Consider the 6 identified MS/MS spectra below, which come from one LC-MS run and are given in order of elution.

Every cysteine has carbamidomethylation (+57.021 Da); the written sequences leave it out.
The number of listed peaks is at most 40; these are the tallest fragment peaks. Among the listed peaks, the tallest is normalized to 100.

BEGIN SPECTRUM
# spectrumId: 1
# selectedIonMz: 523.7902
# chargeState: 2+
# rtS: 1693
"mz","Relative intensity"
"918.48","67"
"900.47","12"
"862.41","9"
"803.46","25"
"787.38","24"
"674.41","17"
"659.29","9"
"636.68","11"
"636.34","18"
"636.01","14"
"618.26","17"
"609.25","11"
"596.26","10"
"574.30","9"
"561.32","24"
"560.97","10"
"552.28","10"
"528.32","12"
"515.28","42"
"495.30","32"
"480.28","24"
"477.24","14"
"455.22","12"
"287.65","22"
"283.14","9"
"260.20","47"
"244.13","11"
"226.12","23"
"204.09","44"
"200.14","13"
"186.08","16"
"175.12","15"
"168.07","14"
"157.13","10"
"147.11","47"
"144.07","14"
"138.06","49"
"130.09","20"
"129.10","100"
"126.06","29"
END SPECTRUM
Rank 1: KDEITAELK 99%
Matched peaks: 147.11 [y1]; 260.20 [y2]; 561.32 [y5]; 674.41 [y6]; 803.46 [y7]; 918.48 [y8]; 244.13 [b2]; 787.38 [b7]; 900.47 [b8]; 129.10 [y1-H2O]; 130.09 [y1-NH3]; 226.12 [b2-H2O]; 515.28 [p-NH3²⁺]

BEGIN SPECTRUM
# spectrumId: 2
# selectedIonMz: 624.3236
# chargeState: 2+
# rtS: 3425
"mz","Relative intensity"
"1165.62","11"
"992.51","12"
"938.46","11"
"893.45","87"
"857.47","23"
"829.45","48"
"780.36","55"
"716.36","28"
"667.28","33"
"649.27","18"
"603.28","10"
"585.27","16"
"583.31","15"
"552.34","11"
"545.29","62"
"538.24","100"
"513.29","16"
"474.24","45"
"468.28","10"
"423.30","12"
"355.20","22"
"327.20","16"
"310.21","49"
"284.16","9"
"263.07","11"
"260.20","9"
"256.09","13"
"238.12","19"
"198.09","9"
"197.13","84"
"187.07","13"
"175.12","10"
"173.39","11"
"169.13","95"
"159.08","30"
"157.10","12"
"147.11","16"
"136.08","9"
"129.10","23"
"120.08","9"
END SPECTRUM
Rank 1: ASPVLLEPM[Oxidation]M[Oxidation]K 99%
Matched peaks: 147.11 [y1]; 538.24 [y4]; 667.28 [y5]; 780.36 [y6]; 893.45 [y7]; 992.51 [y8]; 545.29 [y9²⁺]; 159.08 [b2]; 355.20 [b4]; 468.28 [b5]; 129.10 [y1-H2O]; 474.24 [y4-CH4SO]; 603.28 [y5-CH4SO]; 649.27 [y5-H2O]; 716.36 [y6-CH4SO]; 829.45 [y7-CH4SO]; 513.29 [y9-CH4SO²⁺]; 238.12 [b3-H2O]; 327.20 [a4]; 169.13 [internal PV-CO]; 197.13 [internal PV]; 284.16 [internal SPV]; 310.21 [internal PVL]; 423.30 [internal PVLL]; 552.34 [internal PVLLE]

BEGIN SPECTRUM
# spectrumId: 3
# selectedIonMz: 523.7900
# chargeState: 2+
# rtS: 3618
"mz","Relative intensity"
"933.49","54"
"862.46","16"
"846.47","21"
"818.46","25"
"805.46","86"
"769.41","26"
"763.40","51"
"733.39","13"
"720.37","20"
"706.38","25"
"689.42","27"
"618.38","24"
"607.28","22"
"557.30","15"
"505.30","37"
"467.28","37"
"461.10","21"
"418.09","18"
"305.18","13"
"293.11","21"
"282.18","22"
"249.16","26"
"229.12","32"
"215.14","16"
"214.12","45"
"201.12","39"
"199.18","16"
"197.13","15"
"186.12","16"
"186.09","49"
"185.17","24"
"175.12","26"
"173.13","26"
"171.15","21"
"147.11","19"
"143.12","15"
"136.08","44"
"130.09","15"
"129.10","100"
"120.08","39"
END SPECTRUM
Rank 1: IDEAISLSAK 99%
Matched peaks: 147.11 [y1]; 305.18 [y3]; 505.30 [y5]; 618.38 [y6]; 689.42 [y7]; 818.46 [y8]; 933.49 [y9]; 229.12 [b2]; 129.10 [y1-H2O]; 130.09 [y1-NH3]; 201.12 [a2]

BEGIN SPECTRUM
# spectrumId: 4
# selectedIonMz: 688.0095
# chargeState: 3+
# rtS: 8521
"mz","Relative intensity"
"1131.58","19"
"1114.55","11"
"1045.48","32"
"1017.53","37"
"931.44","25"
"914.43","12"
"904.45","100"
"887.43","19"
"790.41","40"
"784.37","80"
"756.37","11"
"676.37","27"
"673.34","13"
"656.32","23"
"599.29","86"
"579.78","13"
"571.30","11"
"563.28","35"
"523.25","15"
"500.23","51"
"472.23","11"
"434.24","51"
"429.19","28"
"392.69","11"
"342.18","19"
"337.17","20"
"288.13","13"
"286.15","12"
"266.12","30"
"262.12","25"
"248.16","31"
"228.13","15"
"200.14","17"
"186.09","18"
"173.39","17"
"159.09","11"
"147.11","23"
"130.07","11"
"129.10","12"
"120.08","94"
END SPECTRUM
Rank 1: AGHYAVGQFNINNLEWTK 99%
Matched peaks: 147.11 [y1]; 248.16 [y2]; 434.24 [y3]; 563.28 [y4]; 676.37 [y5]; 790.41 [y6]; 904.45 [y7]; 1017.53 [y8]; 1131.58 [y9]; 266.12 [b3]; 429.19 [b4]; 500.23 [b5]; 599.29 [b6]; 656.32 [b7]; 784.37 [b8]; 392.69 [b8²⁺]; 931.44 [b9]; 1045.48 [b10]; 523.25 [b10²⁺]; 579.78 [b11²⁺]; 129.10 [y1-H2O]; 887.43 [y7-NH3]; 1114.55 [y9-NH3]; 472.23 [a5]; 571.30 [a6]; 756.37 [a8]; 186.09 [internal GQ]; 200.14 [internal NI-CO]; 228.13 [internal NI]; 262.12 [internal FN]; 288.13 [internal WT]; 342.18 [internal NIN]; 120.08 [immonium F]; 159.09 [immonium W]

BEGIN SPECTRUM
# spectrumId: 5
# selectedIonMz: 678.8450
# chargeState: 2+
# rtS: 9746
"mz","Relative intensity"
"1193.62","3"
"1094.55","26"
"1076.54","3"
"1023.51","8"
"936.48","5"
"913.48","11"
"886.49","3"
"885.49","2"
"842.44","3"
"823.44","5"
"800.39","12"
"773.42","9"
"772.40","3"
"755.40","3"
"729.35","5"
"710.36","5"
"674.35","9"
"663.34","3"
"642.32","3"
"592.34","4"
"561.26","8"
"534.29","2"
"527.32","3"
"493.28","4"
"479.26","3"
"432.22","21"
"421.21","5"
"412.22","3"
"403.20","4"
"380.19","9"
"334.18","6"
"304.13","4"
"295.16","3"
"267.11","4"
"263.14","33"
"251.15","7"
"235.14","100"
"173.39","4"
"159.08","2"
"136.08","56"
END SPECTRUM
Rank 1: YVASYVLEHLY 99%
Matched peaks: 295.16 [y2]; 432.22 [y3]; 561.26 [y4]; 674.35 [y5]; 773.42 [y6]; 936.48 [y7]; 1023.51 [y8]; 1094.55 [y9]; 1193.62 [y10]; 263.14 [b2]; 334.18 [b3]; 421.21 [b4]; 755.40 [y6-H2O]; 1076.54 [y9-H2O]; 403.20 [b4-H2O]; 235.14 [a2]; 159.08 [internal AS]; 251.15 [internal HL]; 267.11 [internal EH]; 380.19 [internal LEH]; 479.26 [internal VLEH]; 493.28 [internal LEHL]; 136.08 [immonium Y]

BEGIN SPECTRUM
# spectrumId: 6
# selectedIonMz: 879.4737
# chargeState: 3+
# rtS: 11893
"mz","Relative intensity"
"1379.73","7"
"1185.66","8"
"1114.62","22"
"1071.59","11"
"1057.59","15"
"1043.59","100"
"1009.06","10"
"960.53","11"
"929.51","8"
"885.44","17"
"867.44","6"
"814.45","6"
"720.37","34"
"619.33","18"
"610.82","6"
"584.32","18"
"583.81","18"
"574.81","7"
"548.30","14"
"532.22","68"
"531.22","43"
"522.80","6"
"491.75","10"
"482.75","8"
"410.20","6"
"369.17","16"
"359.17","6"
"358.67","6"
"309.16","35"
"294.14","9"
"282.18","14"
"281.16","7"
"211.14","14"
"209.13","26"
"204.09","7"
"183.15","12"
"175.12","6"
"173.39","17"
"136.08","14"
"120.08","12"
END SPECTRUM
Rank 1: [Acetyl]-ATPPNPPPPSTPIAAAAPLLPAEFTR 90%
Matched peaks: 175.12 [y1]; 720.37 [y6]; 1043.59 [y9]; 1114.62 [y10]; 1185.66 [y11]; 960.53 [y19²⁺]; 1009.06 [y20²⁺]; 1057.59 [y21²⁺]; 929.51 [y8-NH3]; 294.14 [b3-H2O]; 282.18 [internal PIA]; 309.16 [internal PPN]; 410.20 [internal TPPN]; 120.08 [immonium F]

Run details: Recorded for this sample: organism: human gut microbiota; material: fecal microbes (stool). Enzymatic digestion was performed using trypsin. Data were collected with HCD fragmentation on Orbitrap Fusion.